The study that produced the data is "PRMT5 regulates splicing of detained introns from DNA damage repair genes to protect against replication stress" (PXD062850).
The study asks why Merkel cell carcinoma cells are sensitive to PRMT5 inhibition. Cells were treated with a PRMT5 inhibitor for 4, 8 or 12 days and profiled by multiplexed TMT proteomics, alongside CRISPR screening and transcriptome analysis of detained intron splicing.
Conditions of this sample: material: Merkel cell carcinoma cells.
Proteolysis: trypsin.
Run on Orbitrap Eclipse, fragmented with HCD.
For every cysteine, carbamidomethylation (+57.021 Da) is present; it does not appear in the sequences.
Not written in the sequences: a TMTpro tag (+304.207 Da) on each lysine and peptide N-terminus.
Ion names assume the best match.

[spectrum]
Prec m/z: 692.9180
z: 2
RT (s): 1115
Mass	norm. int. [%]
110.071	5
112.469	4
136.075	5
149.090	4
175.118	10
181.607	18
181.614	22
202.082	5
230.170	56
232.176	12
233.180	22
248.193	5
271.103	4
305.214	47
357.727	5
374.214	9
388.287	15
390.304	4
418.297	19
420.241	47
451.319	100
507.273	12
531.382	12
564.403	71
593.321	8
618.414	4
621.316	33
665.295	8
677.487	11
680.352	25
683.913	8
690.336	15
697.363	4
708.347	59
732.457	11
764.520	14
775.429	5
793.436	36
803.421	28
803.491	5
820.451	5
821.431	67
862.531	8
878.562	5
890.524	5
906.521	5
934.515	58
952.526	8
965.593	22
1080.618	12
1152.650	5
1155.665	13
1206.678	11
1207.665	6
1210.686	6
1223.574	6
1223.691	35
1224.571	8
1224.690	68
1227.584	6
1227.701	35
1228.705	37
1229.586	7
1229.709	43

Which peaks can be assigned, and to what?
202.082 -> int. SN | 305.214 -> tag ion | 420.241 -> b1 | 451.319 -> y1 | 507.273 -> b2 | 564.403 -> y2 | 593.321 -> a3 | 621.316 -> b3 | 677.487 -> y3 | 680.352 -> a4 | 683.913 -> parent-H2O++ | 690.336 -> b4-H2O | 708.347 -> b4 | 764.520 -> y4 | 793.436 -> a5 | 803.421 -> b5-H2O | 821.431 -> b5 | 878.562 -> y5 | 906.521 -> a6 | 934.515 -> b6 | 965.593 -> y6

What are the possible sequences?
DSNSIIK
Chance of being right: 0.99

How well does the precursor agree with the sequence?
m/z calculated: 692.9182. Resulting error: -0.3 ppm.